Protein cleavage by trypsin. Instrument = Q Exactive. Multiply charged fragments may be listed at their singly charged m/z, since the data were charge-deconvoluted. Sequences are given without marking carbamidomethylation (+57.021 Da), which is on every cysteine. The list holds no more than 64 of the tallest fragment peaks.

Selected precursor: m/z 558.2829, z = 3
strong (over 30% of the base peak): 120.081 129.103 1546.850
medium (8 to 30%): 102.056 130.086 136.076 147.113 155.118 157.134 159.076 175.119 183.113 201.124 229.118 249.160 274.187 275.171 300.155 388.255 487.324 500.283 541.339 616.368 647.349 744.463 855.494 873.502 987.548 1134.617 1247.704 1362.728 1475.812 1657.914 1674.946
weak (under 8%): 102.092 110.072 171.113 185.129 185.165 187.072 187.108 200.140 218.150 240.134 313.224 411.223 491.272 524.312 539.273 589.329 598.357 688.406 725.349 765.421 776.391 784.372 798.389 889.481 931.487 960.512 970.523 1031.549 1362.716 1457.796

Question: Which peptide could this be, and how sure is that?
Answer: YINNHAALEFPEVR (90%)

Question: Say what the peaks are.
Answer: imm E at 102.056, imm H at 110.072, imm F at 120.081, imm Y at 136.076, y1 at 175.119, a2 at 249.160, y2 at 274.187, y4 at 500.283, y5 at 647.349, y6 at 776.391, b7 at 784.372, y7 at 889.481, y8 at 960.512, y9 at 1031.549

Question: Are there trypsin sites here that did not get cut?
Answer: Zero.

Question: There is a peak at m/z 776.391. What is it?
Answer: The annotation at m/z 776.391 is y6, which stands for the last 6 residues (EFPEVR), charge 1+.

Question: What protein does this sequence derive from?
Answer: Coatomer subunit gamma (Tb11.01.3740, Q382Z1), residues 476 to 489.

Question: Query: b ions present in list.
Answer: b7.